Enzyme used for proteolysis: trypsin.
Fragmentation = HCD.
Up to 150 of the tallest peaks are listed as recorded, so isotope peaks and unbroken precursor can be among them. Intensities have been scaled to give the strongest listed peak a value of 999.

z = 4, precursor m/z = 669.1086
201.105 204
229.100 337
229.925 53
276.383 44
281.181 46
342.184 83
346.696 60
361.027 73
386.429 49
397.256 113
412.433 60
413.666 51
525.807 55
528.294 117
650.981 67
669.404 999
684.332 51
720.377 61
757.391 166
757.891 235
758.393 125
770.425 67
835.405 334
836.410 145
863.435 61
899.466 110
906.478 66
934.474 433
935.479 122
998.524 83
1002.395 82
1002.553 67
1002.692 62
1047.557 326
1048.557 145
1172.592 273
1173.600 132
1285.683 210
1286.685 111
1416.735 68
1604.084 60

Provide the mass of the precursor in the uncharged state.
(m/z − 1.00728) × 4 = 2672.405 Da.

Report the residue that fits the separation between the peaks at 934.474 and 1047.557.
The spacing comes out at 113.083. That corresponds to leucine or isoleucine (L/I), residue mass 113.084.

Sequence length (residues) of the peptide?
It contains 24 residues.

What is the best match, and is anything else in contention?
- ANIHGNIDVLIPMISSVEEIMHIK	confident

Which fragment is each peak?
201.105  internal PM-CO
229.100  internal PM
342.184  internal IPM
397.256  y3
528.294  y4
720.377  b7
757.391  y13²⁺
757.891  y13²⁺ isotope
758.393  y13²⁺ 2nd isotope
770.425  y6
835.405  b8
836.410  b8 isotope
899.466  y7
906.478  a9
934.474  b9
935.479  b9 isotope
998.524  y8
1047.557  b10
1048.557  b10 isotope
1172.592  y10
1173.600  y10 isotope
1285.683  y11
1286.685  y11 isotope
1416.735  y12

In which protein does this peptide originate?
Phosphoenolpyruvate-protein phosphotransferase (ptsI, Q8KFW6), residues 407 to 430.

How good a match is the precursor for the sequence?
Error in ppm: +0.9 (calculated m/z 669.1080).